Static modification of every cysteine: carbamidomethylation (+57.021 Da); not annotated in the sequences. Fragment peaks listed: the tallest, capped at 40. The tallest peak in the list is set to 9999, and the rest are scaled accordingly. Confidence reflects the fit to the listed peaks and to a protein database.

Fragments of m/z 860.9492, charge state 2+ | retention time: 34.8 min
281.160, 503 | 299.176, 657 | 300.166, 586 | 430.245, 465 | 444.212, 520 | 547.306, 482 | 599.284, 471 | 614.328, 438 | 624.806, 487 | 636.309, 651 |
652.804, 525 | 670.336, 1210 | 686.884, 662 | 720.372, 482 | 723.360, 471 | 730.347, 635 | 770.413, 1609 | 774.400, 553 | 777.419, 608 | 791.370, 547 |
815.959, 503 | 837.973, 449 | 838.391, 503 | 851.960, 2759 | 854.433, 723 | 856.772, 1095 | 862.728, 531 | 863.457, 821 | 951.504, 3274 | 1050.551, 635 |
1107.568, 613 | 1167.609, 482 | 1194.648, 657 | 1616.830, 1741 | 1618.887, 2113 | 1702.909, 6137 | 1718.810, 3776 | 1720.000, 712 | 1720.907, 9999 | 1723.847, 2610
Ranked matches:
1) QVALDSGVPAIAEHEGK | 0.90
Modified residues: none; Chemical formula: C74H121N21O26; Error: +2.7 ppm; Observed mass: 1719.884 Da
Fragment assignments: 599.28 = y5; 854.43 = y8; 951.50 = y9; 1050.55 = y10; 1107.57 = y11; 299.18 = b3; 614.33 = b6; 770.41 = b8; 281.16 = b3-H2O; 851.96 = parent-H2O++; 1720.91 = parent

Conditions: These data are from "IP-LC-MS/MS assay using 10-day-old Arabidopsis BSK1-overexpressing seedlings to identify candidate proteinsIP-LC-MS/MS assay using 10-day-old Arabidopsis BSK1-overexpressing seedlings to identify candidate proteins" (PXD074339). The specimen is from Arabidopsis thaliana. Recorded for this sample: material: seedlings; time: 10 days; extract: anti-GFP immunoprecipitation. Digest: trypsin. For these measurements the instrument was timsTOF Pro and fragmentation was done by CID.